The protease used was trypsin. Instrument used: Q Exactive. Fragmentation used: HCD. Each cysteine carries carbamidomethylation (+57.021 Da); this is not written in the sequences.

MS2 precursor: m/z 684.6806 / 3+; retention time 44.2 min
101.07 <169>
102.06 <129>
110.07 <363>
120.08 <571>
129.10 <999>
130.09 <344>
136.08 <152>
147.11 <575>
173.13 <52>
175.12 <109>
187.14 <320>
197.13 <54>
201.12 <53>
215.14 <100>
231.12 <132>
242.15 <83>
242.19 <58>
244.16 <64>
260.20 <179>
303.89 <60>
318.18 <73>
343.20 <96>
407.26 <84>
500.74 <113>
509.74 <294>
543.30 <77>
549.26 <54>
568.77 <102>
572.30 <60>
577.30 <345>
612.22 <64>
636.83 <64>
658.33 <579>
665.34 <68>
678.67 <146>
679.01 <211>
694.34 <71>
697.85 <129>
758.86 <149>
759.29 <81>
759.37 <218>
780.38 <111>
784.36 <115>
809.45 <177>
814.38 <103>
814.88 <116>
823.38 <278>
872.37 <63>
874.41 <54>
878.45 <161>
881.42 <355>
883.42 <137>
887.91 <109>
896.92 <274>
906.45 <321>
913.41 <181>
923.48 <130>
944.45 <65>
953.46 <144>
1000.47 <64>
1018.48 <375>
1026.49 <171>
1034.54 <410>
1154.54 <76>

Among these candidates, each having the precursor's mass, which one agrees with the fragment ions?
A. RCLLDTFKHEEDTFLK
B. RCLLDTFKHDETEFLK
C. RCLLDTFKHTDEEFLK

C, RCLLDTFKHTDEEFLK. Match counts for b and y ions: 15 for A, 16 for B and 20 for C.

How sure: very strong
Fragment assignments:
| m/z | ion |
|---|---|
| 102.06 | immonium E |
| 110.07 | immonium H |
| 120.08 | immonium F |
| 129.10 | y1-H2O |
| 130.09 | y1-NH3 |
| 147.11 | y1 |
| 242.19 | y2-H2O |
| 260.20 | y2 |
| 407.26 | y3 |
| 500.74 | y8-H2O++ |
| 509.74 | y8++ |
| 543.30 | b4 |
| 577.30 | b9-H2O++ |
| 636.83 | b10++ |
| 658.33 | b5 |
| 665.34 | y5 |
| 678.67 | parent-H2O+++ |
| 679.01 | parent-NH3+++ |
| 694.34 | b11++ |
| 697.85 | y11++ |
| 758.86 | b12++ |
| 759.37 | b6 |
| 780.38 | y6 |
| 814.38 | b13-H2O++ |
| 814.88 | b13-NH3++ |
| 823.38 | b13++ |
| 878.45 | a7 |
| 881.42 | y7 |
| 887.91 | b14-H2O++ |
| 896.92 | b14++ |
| 906.45 | b7 |
| 944.45 | b15-H2O++ |
| 953.46 | b15++ |
| 1000.47 | y8-H2O |
| 1018.48 | y8 |
| 1034.54 | b8 |